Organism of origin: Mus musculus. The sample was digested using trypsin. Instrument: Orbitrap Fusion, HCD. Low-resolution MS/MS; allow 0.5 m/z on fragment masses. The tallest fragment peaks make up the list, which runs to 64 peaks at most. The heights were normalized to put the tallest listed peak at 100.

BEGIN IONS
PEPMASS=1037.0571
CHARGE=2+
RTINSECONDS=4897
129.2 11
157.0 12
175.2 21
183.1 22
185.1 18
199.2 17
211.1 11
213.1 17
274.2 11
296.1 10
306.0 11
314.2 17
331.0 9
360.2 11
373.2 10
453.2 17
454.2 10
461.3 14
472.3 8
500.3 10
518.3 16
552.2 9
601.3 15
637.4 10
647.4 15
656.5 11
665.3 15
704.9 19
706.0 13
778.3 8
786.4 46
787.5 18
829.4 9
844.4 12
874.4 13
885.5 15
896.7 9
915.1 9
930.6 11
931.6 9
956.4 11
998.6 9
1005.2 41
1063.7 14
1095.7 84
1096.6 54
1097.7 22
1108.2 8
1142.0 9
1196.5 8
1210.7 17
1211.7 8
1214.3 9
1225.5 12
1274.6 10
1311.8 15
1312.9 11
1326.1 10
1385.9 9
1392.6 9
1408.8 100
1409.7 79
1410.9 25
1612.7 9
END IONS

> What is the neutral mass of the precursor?
Taking the proton mass 1.00728 off the m/z and then multiplying by 2 gives 2072.100 Da.

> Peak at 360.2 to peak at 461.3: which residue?
A residue mass of 101.0, that of threonine (T), matches the observed gap of 101.1.

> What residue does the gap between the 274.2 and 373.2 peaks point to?
The two peaks differ by 99.0; this matches valine (V), residue mass 99.1.

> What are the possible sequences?
VIFTGM[Oxidation]PTDPLVGEQVVVR (0.99)

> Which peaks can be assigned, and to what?
1408.8 (y13) | 1095.7 (y10) | 1409.7 (y13 isotope) | 1096.6 (y10 isotope) | 786.4 (y7) | 175.2 (y1) | 704.9 (y13 2+) | 787.5 (y7 isotope) | 185.1 (a2) | 213.1 (b2) | 1210.7 (y11) | 518.3 (b5) | 665.3 (b6) | 885.5 (y8) | 647.4 (b6-H2O or y12-H2O 2+) | 1311.8 (y12) | 461.3 (b4) | 157.0 (y1-H2O) | 274.2 (y2) | 656.5 (y12 2+) | 360.2 (b3) | 1312.9 (y12 isotope) | 373.2 (y3) | 637.4 (a6) | 500.3 (b5-H2O) | 1612.7 (y15) | 998.6 (y9) | 778.3 (y14 2+) | 472.3 (y4) | 1211.7 (y11 isotope)

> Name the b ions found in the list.
b2, b3, b4, b5 and b6.

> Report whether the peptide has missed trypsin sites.
No.

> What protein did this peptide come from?
Myotubularin-related protein 5 (Sbf1, Q6ZPE2), residues 936 to 954.